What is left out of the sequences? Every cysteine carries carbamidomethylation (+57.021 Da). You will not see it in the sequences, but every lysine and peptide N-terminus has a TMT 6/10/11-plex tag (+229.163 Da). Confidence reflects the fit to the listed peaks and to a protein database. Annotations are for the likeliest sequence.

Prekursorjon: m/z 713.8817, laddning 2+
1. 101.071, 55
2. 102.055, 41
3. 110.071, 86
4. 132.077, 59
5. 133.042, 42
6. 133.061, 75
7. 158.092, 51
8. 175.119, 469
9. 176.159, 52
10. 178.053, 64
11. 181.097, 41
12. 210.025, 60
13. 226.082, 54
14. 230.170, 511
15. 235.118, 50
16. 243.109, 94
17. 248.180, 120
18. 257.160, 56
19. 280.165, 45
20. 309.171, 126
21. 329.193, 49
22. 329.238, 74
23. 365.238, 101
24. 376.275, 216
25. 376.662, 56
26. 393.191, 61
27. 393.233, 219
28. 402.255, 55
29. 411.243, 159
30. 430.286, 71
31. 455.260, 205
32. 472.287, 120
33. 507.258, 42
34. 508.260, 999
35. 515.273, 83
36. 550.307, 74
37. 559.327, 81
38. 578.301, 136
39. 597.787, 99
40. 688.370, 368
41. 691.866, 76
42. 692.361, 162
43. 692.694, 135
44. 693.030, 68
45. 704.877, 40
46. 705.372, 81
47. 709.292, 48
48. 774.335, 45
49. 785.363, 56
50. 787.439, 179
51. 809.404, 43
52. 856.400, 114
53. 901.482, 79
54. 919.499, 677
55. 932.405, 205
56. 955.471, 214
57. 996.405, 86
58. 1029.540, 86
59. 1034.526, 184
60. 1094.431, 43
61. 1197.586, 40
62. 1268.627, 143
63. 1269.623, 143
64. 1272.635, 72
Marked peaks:
m/z 175.119: y1 +R
m/z 472.287: y4 +PTV
m/z 919.499: y8
m/z 1034.526: y9 +N[Deamidated]
m/z 393.233: b1 +Y
m/z 508.260: b2 +N[Deamidated]
m/z 785.363: b4 +YN
m/z 856.400: b5 +A
m/z 955.471: b6 +V
m/z 158.092: y1-NH3
m/z 257.160: y2-NH3
m/z 455.260: y4-NH3
m/z 901.482: y8-H2O
m/z 365.238: a1
m/z 704.877: p-H2O^2+
m/z 705.372: p-NH3^2+
m/z 230.170: tag ion
Match: YN[Deamidated]YNAVPTVR
Reliability: 99%
Modified residues: deamidation on N2; Calculated monoisotopic mass: 1425.7455 Da; Measured neutral mass: 1425.749 Da

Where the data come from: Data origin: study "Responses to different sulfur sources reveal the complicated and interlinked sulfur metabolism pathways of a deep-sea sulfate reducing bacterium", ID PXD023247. Species: Oceanidesulfovibrio marinus. Conditions of this sample: run type: fraction series; strain: CS1; material: cells. Proteolysis: trypsin. MS/MS on Q Exactive Plus, fragmentation by HCD.